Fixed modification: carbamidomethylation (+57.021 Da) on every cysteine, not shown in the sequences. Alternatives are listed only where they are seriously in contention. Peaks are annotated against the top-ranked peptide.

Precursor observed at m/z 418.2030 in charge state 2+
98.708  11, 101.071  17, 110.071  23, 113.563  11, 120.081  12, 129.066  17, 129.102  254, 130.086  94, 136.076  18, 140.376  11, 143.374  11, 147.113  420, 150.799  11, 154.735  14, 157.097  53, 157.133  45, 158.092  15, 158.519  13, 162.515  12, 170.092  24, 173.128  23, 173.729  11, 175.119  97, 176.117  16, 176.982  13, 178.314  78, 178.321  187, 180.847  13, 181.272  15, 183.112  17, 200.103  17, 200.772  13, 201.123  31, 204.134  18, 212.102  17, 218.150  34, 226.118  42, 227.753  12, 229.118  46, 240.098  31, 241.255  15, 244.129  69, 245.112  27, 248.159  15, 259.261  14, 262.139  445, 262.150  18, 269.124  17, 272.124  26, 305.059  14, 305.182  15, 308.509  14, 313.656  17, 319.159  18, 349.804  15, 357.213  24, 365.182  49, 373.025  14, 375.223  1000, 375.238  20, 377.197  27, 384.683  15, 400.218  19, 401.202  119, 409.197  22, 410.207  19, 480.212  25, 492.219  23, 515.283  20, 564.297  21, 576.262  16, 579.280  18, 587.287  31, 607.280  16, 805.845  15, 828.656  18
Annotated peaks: 147.11 y1 +K | 218.15 y2 +A | 365.18 y3 +M[+15.9949] | 480.21 y4 +D | 579.28 y5 +V | 129.10 y1-H2O | 130.09 y1-NH3 | 201.12 y2-NH3 | 515.28 y5-CH4SO | 240.10 b2-NH3 | 101.07 a1 | 409.20 precursor-H2O^2
Peptide candidates: {"QQVDM[+15.9949]AK": 0.99}
Molecular formula: C33H58N10O13S | Calculated monoisotopic mass: 834.3906 Da | Matched intensity: 25% | Cleavages seen: 5 of 6

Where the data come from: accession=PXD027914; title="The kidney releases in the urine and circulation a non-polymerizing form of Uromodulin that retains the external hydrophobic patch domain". Sample details: organism: Homo sapiens; method: Orbitrap Fusion Lumos, trypsin digest, EThcD. Protein cleavage by trypsin. The technique used to fragment the peptides was HCD.